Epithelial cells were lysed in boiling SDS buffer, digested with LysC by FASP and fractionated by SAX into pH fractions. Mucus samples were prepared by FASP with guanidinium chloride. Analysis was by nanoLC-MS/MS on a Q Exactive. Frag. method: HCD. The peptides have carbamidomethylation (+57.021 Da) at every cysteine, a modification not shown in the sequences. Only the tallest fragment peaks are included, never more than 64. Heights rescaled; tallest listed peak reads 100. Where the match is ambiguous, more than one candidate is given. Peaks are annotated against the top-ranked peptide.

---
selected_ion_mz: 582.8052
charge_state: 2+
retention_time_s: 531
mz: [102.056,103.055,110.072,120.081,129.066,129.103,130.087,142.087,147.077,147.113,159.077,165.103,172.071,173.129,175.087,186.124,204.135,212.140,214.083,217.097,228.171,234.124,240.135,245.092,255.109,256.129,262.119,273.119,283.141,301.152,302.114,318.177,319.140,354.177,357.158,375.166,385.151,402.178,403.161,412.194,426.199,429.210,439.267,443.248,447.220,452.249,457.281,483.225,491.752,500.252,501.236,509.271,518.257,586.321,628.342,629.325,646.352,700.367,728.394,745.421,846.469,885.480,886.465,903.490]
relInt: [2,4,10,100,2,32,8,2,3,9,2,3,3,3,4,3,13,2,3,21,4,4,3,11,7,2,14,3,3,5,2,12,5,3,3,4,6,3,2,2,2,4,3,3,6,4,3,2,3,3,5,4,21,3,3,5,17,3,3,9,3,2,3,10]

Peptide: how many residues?
11 residues.

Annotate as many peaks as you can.
  147.113 y(1)+
  204.135 y(2)+
  318.177 y(3)+
  447.220 y(4)+
  518.257 y(5)+
  646.352 y(6)+
  745.421 y(7)+
  846.469 y(8)+
  903.490 y(9)+
  452.249 y(9)++
  509.271 y(10)++
  262.119 b(2)+
  319.140 b(3)+
  129.103 y(1)-H2O+
  130.087 y(1)-NH3+
  186.124 y(2)-H2O+
  301.152 y(3)-NH3+
  429.210 y(4)-H2O+
  500.252 y(5)-H2O+
  628.342 y(6)-H2O+
  629.325 y(6)-NH3+
  728.394 y(7)-NH3+
  885.480 y(9)-H2O+
  886.465 y(9)-NH3+
  443.248 y(9)-H2O++
  245.092 b(2)-NH3+
  302.114 b(3)-NH3+
  402.178 b(4)-H2O+
  403.161 b(4)-NH3+
  234.124 a(2)+
  159.077 internal GT
  172.071 internal NG
  228.171 internal VK
  255.109 internal NGT-H2O
  273.119 internal NGT
  102.056 imm. E
  120.081 imm. F

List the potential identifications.
FNGTVKAENGK
Certainty: 99%

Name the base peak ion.
m/z 120.081: imm. F, the immonium ion of phenylalanine.

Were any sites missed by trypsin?
The enzyme failed to cut after K6, giving a count of 1.

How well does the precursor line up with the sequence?
The mass error is +2.0 ppm, as the calculated m/z is 582.8040.